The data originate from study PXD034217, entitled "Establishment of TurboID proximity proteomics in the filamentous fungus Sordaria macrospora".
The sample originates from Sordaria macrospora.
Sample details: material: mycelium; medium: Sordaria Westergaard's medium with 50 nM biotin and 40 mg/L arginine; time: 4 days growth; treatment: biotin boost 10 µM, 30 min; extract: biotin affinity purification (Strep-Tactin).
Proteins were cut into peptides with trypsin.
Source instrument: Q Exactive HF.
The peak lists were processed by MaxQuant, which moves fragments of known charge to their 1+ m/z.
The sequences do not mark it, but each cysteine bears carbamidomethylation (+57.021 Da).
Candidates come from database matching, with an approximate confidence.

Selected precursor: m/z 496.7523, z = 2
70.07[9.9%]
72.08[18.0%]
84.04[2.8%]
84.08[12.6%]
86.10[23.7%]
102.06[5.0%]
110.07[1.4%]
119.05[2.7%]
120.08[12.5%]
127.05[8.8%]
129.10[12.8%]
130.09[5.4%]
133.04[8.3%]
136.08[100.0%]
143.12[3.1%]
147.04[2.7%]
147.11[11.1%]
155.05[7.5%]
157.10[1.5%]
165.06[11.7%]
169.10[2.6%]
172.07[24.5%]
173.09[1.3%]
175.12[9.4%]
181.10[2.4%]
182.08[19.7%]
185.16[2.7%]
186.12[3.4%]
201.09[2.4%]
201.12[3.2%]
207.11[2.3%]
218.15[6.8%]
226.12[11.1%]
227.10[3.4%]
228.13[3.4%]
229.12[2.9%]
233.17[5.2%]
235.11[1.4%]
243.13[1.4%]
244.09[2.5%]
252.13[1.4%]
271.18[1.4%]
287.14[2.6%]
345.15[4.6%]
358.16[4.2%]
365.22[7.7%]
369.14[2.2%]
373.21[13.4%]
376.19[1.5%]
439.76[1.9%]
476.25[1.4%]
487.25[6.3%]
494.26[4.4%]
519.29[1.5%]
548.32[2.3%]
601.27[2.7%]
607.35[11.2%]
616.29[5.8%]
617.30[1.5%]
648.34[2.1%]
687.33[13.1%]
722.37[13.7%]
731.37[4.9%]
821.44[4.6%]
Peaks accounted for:
* 147.11 = y1 +K
* 218.15 = y2 +A
* 365.22 = y3 +F
* 494.26 = y4 +E
* 607.35 = y5 +L
* 722.37 = y6 +D
* 821.44 = y7 +V
* 172.07 = b2 +GN
* 129.10 = y1-H2O
* 130.09 = y1-NH3
* 201.12 = y2-NH3
* 476.25 = y4-H2O
* 155.05 = b2-NH3
* 369.14 = b4-NH3
* 358.16 = int DLE
* 72.08 = Imm-V
* 84.04 = Imm-E-H2O
* 84.08 = Imm-K-NH3
* 86.10 = Imm-L/I
* 102.06 = Imm-E
* 120.08 = Imm-F
Rank 1: GNVDLEFAK, probability 99%
Modified residues: none; Formula: C44H69N11O15; Mass error: -7.5 ppm; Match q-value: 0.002; Cleavage: one end was not made by the enzyme